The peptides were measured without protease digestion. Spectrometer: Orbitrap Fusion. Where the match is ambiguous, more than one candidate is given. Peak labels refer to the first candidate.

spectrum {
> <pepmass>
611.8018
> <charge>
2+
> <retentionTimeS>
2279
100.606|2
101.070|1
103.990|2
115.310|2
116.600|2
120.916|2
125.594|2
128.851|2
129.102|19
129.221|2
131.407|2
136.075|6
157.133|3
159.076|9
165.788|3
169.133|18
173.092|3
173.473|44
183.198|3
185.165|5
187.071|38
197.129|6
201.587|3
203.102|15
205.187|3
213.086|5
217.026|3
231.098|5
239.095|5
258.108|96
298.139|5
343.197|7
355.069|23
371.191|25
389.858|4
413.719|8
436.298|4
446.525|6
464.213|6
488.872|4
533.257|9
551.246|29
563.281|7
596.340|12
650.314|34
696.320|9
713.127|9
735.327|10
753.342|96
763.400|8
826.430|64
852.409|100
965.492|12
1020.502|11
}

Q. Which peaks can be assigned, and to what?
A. 203.102 = y(2), 533.257 = y(5), 696.320 = y(6), 753.342 = y(7), 852.409 = y(8), 965.492 = y(9), 187.071 = b(2), 258.108 = b(3), 371.191 = b(4), 1020.502 = b(10), 735.327 = y(7)-H2O, 159.076 = a(2), 343.197 = a(4), 464.213 = internal GYKD, 136.075 = immonium Y

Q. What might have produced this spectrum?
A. DAAIVGYKDSPS
Estimated confidence: 99%

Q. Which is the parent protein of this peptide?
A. Profilin-1 (PFN1, P07737), residues 19 to 30.

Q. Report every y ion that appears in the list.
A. y2, y5, y6, y7, y8 and y9.